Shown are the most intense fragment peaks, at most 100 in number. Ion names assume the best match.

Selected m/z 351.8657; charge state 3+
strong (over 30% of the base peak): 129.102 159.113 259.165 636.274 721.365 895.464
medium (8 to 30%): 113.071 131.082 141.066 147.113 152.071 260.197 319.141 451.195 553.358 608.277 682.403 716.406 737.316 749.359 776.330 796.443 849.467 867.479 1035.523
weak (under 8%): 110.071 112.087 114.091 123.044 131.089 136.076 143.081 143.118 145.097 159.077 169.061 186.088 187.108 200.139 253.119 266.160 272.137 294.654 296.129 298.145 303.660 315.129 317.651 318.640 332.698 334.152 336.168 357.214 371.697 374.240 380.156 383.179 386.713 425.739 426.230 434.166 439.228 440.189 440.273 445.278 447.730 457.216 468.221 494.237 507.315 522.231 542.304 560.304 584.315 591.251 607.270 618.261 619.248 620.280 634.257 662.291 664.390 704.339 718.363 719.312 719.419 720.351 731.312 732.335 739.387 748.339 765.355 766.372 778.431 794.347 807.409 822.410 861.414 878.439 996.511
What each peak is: 147.113: y1, 440.273: y3, 553.358: y4, 682.403: y5, 796.443: y6, 867.479: y7, 187.108: b2, 129.102: y1-H2O, 266.160: y2-H2O, 664.390: y5-H2O, 332.698: y5-H2O++, 778.431: y6-H2O, 849.467: y7-H2O, 159.113: a2, 110.071: imm H, 112.087: imm R-NH3
Best match: SVANELRHK
Probability: 0.99
PTMs: none
Precursor mass error: +2.4 ppm
Share of listed intensity explained: 23%
Bonds covered: 6 of 8
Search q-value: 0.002
Source protein: Guanylate cyclase soluble subunit beta-1 (GUCY1B1, Q02153)
Residues whose order the peaks leave open: S1-V2, R7-H8

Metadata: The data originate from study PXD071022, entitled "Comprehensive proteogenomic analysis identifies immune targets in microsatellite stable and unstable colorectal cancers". Sample origin: Homo sapiens. Conditions of this sample: material: primary tumor tissue (colon); clinical group: gastrointestinal stromal tumor; extract: HLA class I peptides (W6/32 immunoprecipitation). Digestion: none; peptides measured without protease treatment. The experiment used Orbitrap Ascend as its mass spectrometer.